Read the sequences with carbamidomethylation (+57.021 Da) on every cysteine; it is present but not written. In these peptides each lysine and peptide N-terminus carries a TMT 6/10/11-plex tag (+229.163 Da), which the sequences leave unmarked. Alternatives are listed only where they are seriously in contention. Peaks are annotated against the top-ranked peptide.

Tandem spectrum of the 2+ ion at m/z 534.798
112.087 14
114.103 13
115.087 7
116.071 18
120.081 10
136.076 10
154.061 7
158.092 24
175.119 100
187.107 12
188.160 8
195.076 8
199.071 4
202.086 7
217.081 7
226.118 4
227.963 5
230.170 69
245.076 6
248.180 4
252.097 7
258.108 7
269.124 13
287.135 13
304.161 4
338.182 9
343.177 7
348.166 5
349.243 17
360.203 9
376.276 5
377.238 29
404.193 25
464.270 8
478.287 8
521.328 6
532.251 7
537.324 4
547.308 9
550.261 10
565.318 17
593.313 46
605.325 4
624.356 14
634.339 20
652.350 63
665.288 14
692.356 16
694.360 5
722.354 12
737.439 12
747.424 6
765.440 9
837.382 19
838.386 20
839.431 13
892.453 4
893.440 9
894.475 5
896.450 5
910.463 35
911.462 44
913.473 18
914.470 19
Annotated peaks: y1 +R 175.119, y2 +E 304.161, y5 +TSI 605.325, y6 +S 692.356, b1 +F 377.238, b2 +S 464.270, b3 +T 565.318, b4 +S 652.350, b5 +I 765.440, b6 +E 894.475, y1-NH3 158.092, y2-NH3 287.135, b3-H2O 547.308, b4-H2O 634.339, b5-H2O 747.424, a1 349.243, a3 537.324, a4 624.356, a5 737.439, immonium R-NH3 112.087, immonium F 120.081, cleaved tag 230.170
Possible sequences:
  FSTSIER (confidence 99%)
Elemental formula: C44[13C]4H78N11[15N]O15
Theoretical neutral mass: 1067.5814 Da
Bond coverage: 6 of 6
From protein: E3 SUMO-protein ligase RanBP2 (Nup358, A0A0B4K7J2)
Protein's organism: Drosophila melanogaster
Neutral mass: 1067.581 Da
Order not fixed by the main ion series: none

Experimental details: Sample source (organism): Drosophila melanogaster. Recorded for this sample: material: embryos; time: 18-24 h after egg laying; extract: anti-HA immunoprecipitation; mixed conditions: BRWD3-HA IP and Oregon-R control IP, 3 replicates each. Peptides were generated by digestion with trypsin. The fragmentation method was HCD, and the measurements were made on Orbitrap Fusion.